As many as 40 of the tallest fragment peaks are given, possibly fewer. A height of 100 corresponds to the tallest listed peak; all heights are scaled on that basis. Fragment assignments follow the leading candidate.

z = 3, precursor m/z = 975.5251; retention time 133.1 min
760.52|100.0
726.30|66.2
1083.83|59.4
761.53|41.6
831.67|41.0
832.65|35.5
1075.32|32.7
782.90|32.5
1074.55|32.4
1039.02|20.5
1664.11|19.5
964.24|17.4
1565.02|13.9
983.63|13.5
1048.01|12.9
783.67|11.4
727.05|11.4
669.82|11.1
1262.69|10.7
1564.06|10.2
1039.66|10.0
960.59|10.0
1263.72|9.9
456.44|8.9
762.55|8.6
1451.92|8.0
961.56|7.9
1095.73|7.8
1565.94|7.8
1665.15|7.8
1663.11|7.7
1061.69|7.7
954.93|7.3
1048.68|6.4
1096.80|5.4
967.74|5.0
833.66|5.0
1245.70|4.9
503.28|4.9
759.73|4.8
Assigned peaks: y5+ = 760.52 | y6+ = 831.67 | y7+ = 960.59 | y8+ = 1061.69 | y10+ = 1262.69 | b2+ = 456.44 | b7+ = 967.74 | b8+ = 1095.73 | b11++ = 726.30 | b12+ = 1564.06 | b12++ = 782.90 | b13+ = 1663.11 | b17++ = 1048.01 | y10-NH3+ = 1245.70 | y5+ M+1 = 761.53 | y7+ M+1 = 961.56 | b8+ M+1 = 1096.80 | y10+ M+1 = 1263.72
Leading candidate: [TMT6plex]-ILPDDLAQQNLIVSNTEAPGDDK[TMT6plex] (0.90)
Modified residues: a TMT 6/10/11-plex tag on the N-terminus and a TMT 6/10/11-plex tag on K23 | Molecular formula: C121[13C]8H212N30[15N]2O44 | Theoretical neutral mass: 2923.5544 Da | Precursor mass error: -0.3 ppm | From protein: Desmocollin-2 (Dsc2, P55292) | Organism: Mus musculus | Neutral mass: 2923.553 Da | Residues the ladder does not order: I1-L2, P3-A7, Q9-L11, S14-N15, P19-K23

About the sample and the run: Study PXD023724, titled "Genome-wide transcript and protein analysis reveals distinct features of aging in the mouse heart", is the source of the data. The sample was taken from Mus musculus. Experimental condition: strain: Diversity Outbred; material: heart; mixed in run: 10 mice of ages 6, 12 and 18 months, both sexes. Protease used: trypsin. Fragment spectra were generated by CID and measured on Orbitrap Fusion. Fragment m/z values are accurate only to about 0.5.